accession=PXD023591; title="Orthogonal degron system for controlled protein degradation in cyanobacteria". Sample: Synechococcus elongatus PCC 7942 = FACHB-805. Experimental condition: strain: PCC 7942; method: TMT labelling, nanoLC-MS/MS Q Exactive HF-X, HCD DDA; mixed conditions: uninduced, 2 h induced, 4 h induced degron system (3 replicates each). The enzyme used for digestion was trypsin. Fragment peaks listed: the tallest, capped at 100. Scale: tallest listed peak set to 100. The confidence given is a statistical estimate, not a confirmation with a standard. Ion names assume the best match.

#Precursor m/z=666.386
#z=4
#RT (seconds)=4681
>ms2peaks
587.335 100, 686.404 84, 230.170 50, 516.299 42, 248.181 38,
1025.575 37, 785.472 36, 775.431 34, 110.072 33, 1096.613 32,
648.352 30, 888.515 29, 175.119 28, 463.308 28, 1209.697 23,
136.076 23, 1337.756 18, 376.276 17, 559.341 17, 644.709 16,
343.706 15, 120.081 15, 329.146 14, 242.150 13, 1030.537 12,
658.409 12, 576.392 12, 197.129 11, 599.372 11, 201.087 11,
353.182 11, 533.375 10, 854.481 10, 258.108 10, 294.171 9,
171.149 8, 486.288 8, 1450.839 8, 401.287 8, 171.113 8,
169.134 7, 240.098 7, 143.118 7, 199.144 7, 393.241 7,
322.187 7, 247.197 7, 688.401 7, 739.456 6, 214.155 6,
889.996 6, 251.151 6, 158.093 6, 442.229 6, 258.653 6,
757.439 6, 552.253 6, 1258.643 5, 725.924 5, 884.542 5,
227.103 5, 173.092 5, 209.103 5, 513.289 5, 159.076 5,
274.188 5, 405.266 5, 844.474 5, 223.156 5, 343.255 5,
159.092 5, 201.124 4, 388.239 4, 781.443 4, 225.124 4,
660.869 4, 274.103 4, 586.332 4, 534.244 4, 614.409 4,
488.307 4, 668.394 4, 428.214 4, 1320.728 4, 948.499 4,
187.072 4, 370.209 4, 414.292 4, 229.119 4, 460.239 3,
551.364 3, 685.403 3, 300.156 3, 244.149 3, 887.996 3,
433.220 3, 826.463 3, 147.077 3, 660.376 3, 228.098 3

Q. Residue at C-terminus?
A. Arginine, i.e. R.

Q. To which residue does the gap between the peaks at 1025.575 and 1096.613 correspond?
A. Difference 71.038, in line with alanine (A) (residue mass 71.037).

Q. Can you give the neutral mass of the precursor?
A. It comes to 2661.515 Da, via (m/z − 1.00728) × 4.

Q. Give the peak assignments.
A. 175.119 is y_1, 401.287 is y_3, 688.401 is y_6, 775.431 is y_7, 888.515 is y_8, 1025.575 is y_9, 513.289 is y_9++, 1096.613 is y_10, 1209.697 is y_11, 1337.756 is y_12, 1450.839 is y_13, 725.924 is y_13++, 854.481 is y_15++, 889.996 is y_16++, 388.239 is b_2, 516.299 is b_3, 587.335 is b_4, 686.404 is b_5, 785.472 is b_6, 884.542 is b_7, 158.093 is y_1-NH3, 1320.728 is y_12-NH3, 660.376 is y_12-H2O++, 660.869 is y_12-NH3++, 781.443 is y_14-NH3++, 668.394 is b_5-H2O, 488.307 is a_3, 559.341 is a_4, 658.409 is a_5, 143.118 is internal AV-CO, 159.076 is internal TG, 171.113 is internal AV, 171.149 is internal VV-CO, 173.092 is internal AE-CO, 187.072 is internal GE, 199.144 is internal VV, 201.087 is internal AE, 201.124 is internal IS, 209.103 is internal AH, 214.155 is internal QL-CO, 223.156 is internal HI-CO, 240.098 is internal EQ-H2O, 242.150 is internal QL, 251.151 is internal HI, 258.108 is internal EQ, 300.156 is internal VAE, 322.187 is internal LAH, 329.146 is internal AEQ, 370.209 is internal QLQ, 428.214 is internal VAEQ, 442.229 is internal AEQL, 110.072 is imm. H, 230.170 is intact tag

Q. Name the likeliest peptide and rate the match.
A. [TMT6plex]-GTQAVVVAEQLQLAHISTGELLR (prob. 99%)

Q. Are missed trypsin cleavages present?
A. Zero.